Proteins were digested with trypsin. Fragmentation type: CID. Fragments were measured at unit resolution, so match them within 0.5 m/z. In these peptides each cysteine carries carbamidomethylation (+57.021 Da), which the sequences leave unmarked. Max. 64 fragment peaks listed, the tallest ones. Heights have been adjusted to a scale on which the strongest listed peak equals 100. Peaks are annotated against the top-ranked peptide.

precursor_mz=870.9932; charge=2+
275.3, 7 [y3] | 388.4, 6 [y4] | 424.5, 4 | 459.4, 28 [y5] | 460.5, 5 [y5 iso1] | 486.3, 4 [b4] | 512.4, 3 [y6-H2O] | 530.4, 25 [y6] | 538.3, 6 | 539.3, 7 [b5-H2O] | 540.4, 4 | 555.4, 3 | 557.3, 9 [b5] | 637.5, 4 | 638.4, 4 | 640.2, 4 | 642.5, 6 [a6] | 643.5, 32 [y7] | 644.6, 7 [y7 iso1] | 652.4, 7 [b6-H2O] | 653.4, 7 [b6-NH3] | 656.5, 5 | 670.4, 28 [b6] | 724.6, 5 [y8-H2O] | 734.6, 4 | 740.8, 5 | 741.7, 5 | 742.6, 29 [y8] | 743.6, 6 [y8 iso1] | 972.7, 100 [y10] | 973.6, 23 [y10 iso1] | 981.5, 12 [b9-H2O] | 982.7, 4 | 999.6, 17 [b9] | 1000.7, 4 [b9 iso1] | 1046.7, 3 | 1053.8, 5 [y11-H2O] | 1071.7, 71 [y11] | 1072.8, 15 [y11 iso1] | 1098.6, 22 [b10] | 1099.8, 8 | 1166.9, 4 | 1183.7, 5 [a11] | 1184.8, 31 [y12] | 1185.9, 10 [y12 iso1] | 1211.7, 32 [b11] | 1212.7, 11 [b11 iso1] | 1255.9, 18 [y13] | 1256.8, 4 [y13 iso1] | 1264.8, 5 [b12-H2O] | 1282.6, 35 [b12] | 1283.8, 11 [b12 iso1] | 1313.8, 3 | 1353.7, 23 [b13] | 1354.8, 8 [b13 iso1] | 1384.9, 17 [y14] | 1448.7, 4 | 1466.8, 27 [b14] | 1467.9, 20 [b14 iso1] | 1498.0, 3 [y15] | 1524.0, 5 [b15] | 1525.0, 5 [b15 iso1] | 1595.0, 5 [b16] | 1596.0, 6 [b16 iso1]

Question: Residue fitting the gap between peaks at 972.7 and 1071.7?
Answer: The match is valine (V): gap 99.0, residue mass 99.1.

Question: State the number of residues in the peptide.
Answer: 17 residues in total.

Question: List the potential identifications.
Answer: DQIEALVTEVIAALGAK 0.99

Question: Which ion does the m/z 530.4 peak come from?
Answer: The ion at m/z 530.4 is y6, corresponding to the last 6 residues (AALGAK), charge 1+.

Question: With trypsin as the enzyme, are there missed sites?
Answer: None present.

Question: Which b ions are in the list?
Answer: b4, b5, b6, b9, b10, b11, b12, b13, b14, b15 and b16.

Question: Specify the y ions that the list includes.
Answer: y3, y4, y5, y6, y7, y8, y10, y11, y12, y13, y14 and y15.